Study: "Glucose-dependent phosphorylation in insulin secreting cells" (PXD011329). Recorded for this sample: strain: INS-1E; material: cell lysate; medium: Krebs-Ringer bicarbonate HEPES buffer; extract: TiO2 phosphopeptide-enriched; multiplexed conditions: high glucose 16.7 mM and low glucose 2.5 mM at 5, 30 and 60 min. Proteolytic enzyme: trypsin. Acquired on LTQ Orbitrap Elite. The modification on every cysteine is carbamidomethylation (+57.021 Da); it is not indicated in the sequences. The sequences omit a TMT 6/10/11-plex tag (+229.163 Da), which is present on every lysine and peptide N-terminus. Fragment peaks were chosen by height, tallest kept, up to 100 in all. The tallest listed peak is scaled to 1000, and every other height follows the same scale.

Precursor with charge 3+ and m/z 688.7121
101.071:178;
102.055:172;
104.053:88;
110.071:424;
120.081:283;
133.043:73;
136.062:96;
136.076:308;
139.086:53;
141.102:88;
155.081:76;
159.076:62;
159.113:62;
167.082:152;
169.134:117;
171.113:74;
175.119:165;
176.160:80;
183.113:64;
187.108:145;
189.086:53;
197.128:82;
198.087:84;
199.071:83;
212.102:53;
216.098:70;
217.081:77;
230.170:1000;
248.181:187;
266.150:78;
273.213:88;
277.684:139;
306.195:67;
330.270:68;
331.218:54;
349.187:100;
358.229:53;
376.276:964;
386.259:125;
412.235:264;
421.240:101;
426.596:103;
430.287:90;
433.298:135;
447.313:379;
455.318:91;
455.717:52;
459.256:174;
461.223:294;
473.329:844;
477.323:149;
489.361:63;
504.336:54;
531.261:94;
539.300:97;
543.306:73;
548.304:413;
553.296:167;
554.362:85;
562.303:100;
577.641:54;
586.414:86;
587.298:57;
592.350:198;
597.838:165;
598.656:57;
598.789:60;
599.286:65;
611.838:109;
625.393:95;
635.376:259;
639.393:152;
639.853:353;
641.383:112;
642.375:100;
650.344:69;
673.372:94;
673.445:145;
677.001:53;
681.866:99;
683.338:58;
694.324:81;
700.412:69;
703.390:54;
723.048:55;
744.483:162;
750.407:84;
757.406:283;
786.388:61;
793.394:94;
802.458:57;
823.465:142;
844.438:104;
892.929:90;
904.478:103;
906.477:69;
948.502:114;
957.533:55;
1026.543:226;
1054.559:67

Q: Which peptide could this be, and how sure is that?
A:
* QQGVDSLS[Phospho]PVASLPK, very strong

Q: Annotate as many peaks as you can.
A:
101.071,immonium Q
230.170,whole tag
358.229,b1
376.276,y1
455.318,y2-18
473.329,y2
543.306,b3
586.414,y3
642.375,b4
673.445,y4
744.483,y5
757.406,b5
844.438,b6
1026.543,b8-98